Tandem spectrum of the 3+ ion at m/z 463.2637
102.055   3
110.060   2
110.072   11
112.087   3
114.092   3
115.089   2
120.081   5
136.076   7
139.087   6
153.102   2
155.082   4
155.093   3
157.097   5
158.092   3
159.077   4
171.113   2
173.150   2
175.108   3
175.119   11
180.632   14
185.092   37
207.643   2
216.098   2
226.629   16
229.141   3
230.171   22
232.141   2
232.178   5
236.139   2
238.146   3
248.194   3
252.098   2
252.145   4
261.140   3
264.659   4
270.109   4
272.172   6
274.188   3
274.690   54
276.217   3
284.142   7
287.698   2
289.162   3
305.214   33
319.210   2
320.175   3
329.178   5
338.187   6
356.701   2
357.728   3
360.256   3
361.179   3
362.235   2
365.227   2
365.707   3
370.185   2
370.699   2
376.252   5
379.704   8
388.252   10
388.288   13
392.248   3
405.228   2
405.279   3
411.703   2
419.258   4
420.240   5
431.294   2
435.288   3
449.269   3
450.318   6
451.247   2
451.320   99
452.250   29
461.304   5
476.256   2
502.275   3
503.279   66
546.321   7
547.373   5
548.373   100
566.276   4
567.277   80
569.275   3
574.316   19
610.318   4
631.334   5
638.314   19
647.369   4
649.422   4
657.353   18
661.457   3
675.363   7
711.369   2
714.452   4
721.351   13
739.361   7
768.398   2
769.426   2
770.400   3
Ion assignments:
- 451.320: y1 +K[+304.2071]
- 548.373: y2 +P
- 274.690: y2(2+)
- 649.422: y3 +T
- 452.250: b1 +[+304.2071]-M[+15.9949]
- 567.277: b2 +D
- 638.314: b3 +A
- 739.361: b4 +T
- 503.279: b2-CH4SO
- 574.316: b3-CH4SO
- 675.363: b4-CH4SO
- 721.351: b4-H2O
- 610.318: a3
- 711.369: a4
- 305.214: whole tag
Best candidate: [+304.2071]-M[+15.9949]DATTPK[+304.2071]
Confidence: very strong, 99%
Alternatives: -
Formula: C47[13C]14H104N10[15N]4O19S | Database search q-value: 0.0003 | Observed mass: 1386.769 Da | Residues whose order the peaks leave open: none

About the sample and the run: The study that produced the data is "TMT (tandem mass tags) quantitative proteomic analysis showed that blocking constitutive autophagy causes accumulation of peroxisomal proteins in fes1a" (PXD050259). The sample originates from Arabidopsis thaliana. The peptides result from digestion with trypsin. MS instrument: Q Exactive HF | fragmentation: HCD.